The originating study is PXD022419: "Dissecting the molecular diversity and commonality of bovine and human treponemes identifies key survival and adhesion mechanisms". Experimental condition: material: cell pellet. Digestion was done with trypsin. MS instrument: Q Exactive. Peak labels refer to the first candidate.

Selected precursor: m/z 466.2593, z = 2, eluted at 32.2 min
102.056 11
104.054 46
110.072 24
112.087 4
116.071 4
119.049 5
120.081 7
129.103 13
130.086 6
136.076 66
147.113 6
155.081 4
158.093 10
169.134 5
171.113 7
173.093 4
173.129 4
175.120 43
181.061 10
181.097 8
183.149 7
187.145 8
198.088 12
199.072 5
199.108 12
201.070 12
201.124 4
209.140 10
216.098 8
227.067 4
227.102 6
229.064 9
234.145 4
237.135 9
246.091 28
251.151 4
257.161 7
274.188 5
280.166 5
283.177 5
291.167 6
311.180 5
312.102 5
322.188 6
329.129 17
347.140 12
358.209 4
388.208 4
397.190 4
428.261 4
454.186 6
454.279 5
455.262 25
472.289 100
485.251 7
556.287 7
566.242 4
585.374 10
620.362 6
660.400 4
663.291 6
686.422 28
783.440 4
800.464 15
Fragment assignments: y1 (175.120); y2 (274.188); y4 (472.289); y5 (585.374); y6 (686.422); y7 (800.464); b2 (246.091); b3 (347.140); y1-NH3 (158.093); y2-NH3 (257.161); y3-NH3 (358.209); y4-H2O (454.279); y4-NH3 (455.262); y7-NH3 (783.440); b2-NH3 (229.064); b3-H2O (329.129); int(PT-CO) (171.113); int(TV-CO) (173.129); int(PT-H2O) (181.097); int(NT-H2O) (198.088); int(PT) (199.108); int(TV) (201.124); int(NT) (216.098); imm M (104.054); imm R-NH3 (112.087)
Leading candidate: MNTIPTVR
Estimated confidence: 90%
Other possibilities: none
PTMs: none
Molecular formula: C39H70N12O12S
Calculated mass: 930.4957 Da
Precursor error: +9.0 ppm
Backbone bonds with an ion: 6 of 7
Residues the ladder does not order: P5-T6